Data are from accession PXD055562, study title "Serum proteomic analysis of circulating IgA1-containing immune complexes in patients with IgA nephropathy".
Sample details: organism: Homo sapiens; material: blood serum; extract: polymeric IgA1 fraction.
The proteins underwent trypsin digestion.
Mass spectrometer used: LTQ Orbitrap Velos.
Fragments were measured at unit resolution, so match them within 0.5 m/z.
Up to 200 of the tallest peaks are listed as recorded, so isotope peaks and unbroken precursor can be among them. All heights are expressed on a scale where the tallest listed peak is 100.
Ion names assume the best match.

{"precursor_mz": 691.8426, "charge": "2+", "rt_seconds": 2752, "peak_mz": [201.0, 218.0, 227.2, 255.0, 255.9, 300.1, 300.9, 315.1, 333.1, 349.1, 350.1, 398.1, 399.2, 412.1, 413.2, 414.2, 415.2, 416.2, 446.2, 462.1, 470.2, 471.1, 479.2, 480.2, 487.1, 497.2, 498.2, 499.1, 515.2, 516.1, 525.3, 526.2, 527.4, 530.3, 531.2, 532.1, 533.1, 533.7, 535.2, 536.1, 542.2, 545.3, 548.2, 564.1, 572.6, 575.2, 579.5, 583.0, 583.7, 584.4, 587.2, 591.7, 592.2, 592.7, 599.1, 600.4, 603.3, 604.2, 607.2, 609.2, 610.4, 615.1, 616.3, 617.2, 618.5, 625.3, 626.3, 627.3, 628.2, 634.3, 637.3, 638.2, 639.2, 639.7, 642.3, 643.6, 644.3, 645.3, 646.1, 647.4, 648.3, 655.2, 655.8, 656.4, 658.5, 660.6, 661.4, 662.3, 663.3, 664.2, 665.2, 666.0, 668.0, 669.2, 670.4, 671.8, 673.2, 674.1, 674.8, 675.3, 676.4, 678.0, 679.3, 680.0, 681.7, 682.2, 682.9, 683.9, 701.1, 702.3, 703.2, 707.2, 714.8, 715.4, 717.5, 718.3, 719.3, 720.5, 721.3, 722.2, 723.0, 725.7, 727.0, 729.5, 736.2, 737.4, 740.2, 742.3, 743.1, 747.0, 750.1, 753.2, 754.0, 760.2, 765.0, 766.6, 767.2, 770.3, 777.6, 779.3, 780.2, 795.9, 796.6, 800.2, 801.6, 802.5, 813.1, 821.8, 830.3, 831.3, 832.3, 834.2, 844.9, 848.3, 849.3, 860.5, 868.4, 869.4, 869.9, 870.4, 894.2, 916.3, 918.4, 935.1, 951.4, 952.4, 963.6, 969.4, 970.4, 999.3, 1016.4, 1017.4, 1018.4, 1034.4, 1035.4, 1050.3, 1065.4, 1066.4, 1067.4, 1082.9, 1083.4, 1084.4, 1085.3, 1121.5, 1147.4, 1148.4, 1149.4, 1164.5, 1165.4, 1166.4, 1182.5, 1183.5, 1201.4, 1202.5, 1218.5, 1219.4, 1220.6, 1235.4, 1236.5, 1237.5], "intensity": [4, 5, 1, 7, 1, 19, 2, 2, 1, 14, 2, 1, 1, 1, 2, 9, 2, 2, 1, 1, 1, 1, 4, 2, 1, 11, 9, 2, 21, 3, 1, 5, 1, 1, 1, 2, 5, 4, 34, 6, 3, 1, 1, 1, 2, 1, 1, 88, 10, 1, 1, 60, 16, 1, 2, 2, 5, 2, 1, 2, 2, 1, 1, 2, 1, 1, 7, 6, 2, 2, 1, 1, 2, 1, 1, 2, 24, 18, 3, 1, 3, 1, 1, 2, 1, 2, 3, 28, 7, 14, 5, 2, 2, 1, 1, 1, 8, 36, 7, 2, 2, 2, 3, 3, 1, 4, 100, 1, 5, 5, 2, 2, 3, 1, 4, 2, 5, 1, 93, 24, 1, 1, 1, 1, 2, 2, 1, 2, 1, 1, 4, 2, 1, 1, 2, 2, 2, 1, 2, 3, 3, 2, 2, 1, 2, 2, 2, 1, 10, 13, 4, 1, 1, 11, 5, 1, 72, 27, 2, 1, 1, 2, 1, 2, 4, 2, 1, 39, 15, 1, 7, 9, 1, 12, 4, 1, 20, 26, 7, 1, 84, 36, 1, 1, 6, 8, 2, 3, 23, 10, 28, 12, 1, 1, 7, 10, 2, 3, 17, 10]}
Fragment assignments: 218.0 is y2; 300.1 is b3; 349.1 is y3; 350.1 is y3 iso1; 414.2 is b4; 415.2 is b4 iso1; 497.2 is b5-H2O; 515.2 is b5; 516.1 is b5 iso1; 535.2 is y4; 536.1 is y4 iso1; 583.0 is y10-H2O++; 591.7 is y10++; 634.3 is a6; 644.3 is b6-H2O; 648.3 is y11++; 662.3 is b6; 663.3 is b6 iso1; 664.2 is y5; 665.2 is y5 iso1; 682.9 is p-H2O++; 719.3 is b7; 720.5 is b7 iso1; 721.3 is y6; 722.2 is y6 iso1; 830.3 is b8-H2O; 831.3 is b8-NH3; 832.3 is b8-NH3 iso1; 848.3 is b8; 849.3 is b8 iso1; 868.4 is y7; 869.4 is y7 iso1; 951.4 is y8-H2O; 969.4 is y8; 970.4 is y8 iso1; 1016.4 is b9-H2O; 1017.4 is b9-NH3; 1018.4 is b9-NH3 iso1; 1034.4 is b9; 1035.4 is b9 iso1; 1065.4 is y9-H2O; 1066.4 is y9-NH3; 1067.4 is y9-NH3 iso1; 1083.4 is y9; 1084.4 is y9 iso1; 1147.4 is b10-H2O; 1148.4 is b10-NH3; 1149.4 is b10-NH3 iso1; 1164.5 is y10-H2O; 1165.4 is b10; 1166.4 is b10 iso1; 1182.5 is y10; 1183.5 is y10 iso1; 1218.5 is b11-H2O; 1219.4 is b11-NH3; 1220.6 is b11-NH3 iso1; 1236.5 is b11; 1237.5 is b11 iso1
Candidate: SLVNTFGEWMAK (high, 99%)
Modified residues: none; Formula: C63H95N15O18S; Explained intensity: 75%; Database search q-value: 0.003; Measured neutral mass: 1381.671 Da; Termini: one end was not made by the enzyme